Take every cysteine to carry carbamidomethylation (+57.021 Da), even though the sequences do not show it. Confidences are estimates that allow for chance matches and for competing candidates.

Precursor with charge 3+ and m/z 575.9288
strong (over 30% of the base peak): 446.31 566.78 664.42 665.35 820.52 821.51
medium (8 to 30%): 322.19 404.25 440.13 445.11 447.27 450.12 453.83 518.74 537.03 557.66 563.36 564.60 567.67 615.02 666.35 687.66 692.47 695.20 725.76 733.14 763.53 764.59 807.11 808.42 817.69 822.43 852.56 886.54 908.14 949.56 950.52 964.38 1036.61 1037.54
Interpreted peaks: 446.31 [y4] | 447.27 [y4 13C] | 453.83 [b7^2] | 664.42 [y6] | 665.35 [y6 13C] | 763.53 [y7] | 820.52 [y8] | 821.51 [y8 13C]
What it could be:
1) QEQM(ox)CNVGVSMGLTR, probability 0.90
PTMs: oxidation on M4
Formula: C67H116N22O25S3
Matched intensity: 41%
Cleavages seen: 4 of 14
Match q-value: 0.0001
From protein: Guanine nucleotide-binding protein-like 3 (GNL3, Q9BVP2)
Location: 276-290
Observed mass: 1724.765 Da

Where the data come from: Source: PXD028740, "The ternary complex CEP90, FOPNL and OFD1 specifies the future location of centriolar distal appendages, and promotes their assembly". The sample under study is from Homo sapiens. Recorded for this sample: strain: HEK293 Flp-In T-REx; material: centrosome-nucleus complexes; extract: streptavidin pull-down (BioID). Peptides were generated by digestion with trypsin. Acquisition: CID on Orbitrap Fusion. The fragment scans are low resolution (about ±0.5 m/z).